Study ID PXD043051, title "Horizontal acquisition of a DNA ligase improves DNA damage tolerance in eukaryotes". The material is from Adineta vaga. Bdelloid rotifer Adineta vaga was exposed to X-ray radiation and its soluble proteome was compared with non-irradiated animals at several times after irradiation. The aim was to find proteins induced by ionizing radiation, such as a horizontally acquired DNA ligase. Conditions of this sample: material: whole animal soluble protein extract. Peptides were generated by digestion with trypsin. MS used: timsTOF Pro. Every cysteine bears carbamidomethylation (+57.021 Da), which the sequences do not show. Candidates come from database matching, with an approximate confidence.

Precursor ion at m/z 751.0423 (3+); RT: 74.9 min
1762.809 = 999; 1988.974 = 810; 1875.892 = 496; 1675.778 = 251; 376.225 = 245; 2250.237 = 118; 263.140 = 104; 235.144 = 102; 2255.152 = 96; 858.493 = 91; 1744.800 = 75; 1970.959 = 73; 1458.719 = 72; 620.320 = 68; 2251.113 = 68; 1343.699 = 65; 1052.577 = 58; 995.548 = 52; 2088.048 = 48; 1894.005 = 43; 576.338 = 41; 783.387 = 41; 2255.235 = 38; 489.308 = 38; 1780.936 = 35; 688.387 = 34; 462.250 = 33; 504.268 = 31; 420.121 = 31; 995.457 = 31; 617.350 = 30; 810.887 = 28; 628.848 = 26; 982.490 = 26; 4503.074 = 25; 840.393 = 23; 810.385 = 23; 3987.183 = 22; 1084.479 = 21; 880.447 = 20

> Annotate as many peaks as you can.
504.27 [y4]; 617.35 [y5 +I]; 688.39 [y6 +A]; 858.49 [y8 +GL]; 995.55 [y9 +H]; 1052.58 [y10 +G]; 1343.70 [y13 +SGF]; 1458.72 [y14 +D]; 1675.78 [y16 +GC]; 1762.81 [y17 +S]; 1875.89 [y18 +I]; 1988.97 [y19 +L]; 2088.05 [y20 +V]; 263.14 [b2 +YV]; 376.23 [b3 +L]; 489.31 [b4 +I]; 576.34 [b5 +S]; 995.46 [b9]; 620.32 [y12-17^2]; 1744.80 [y17-18]; 1970.96 [y19-18]; 235.14 [a2]; 2251.11 [parent]; 420.12 [internal-SGCD]

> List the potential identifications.
YVLISGCDSGFGHGLAIELDK (prob. 0.99)

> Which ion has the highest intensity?
Ion: y17. m/z: 1762.809. Corresponds to the last 17 residues (SGCDSGFGHGLAIELDK), charge 1+.

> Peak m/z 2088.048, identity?
Peak at m/z 2088.048, assigned y20: the last 20 residues (VLISGCDSGFGHGLAIELDK), charge 1+.